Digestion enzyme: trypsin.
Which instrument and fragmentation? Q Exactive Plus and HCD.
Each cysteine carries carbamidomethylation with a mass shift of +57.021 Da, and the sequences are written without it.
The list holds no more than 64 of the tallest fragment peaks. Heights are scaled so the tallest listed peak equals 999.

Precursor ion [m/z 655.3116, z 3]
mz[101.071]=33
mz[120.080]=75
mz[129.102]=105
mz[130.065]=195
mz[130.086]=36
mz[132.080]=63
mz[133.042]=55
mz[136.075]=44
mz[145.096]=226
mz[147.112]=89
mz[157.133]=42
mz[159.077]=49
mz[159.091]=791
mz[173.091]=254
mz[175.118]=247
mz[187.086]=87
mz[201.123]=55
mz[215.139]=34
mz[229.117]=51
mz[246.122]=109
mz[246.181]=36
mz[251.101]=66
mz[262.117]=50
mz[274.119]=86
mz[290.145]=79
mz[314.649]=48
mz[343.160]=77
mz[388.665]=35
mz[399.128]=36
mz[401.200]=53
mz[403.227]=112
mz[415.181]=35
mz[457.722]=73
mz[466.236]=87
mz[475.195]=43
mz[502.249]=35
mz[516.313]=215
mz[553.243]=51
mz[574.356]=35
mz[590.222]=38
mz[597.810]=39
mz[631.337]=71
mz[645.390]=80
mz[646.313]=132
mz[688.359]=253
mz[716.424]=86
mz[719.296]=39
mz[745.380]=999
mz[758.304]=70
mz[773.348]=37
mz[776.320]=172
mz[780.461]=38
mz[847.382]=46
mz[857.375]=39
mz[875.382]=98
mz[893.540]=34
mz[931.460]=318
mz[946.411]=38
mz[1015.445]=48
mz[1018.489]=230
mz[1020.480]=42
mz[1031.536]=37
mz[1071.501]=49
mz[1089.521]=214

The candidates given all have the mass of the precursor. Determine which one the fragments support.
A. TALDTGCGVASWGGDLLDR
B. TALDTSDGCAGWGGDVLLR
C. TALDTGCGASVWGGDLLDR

A
Matching b and y ions: 17 for A, 4 for B and 14 for C.

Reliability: 99%
What each peak is: {"133.04": "Imm-C(cam)", "145.10": "a(2)", "159.08": "internal-TG", "159.09": "Imm-W", "173.09": "b(2)", "175.12": "y(1)", "201.12": "internal-LD-CO", "229.12": "internal-LD", "246.12": "internal-SW-CO", "274.12": "internal-SW", "290.15": "y(2)", "343.16": "internal-GGDL", "401.20": "b(4)", "403.23": "y(3)", "457.72": "y(8)-NH3++", "466.24": "y(8)++", "502.25": "b(5)", "516.31": "y(4)", "631.34": "y(5)", "688.36": "y(6)", "719.30": "b(7)", "745.38": "y(7)", "758.30": "b(8)-H2O", "773.35": "y(15)-H2O++", "776.32": "b(8)", "857.38": "b(9)-H2O", "875.38": "b(9)", "931.46": "y(8)", "1015.45": "b(11)-H2O", "1018.49": "y(9)", "1089.52": "y(10)"}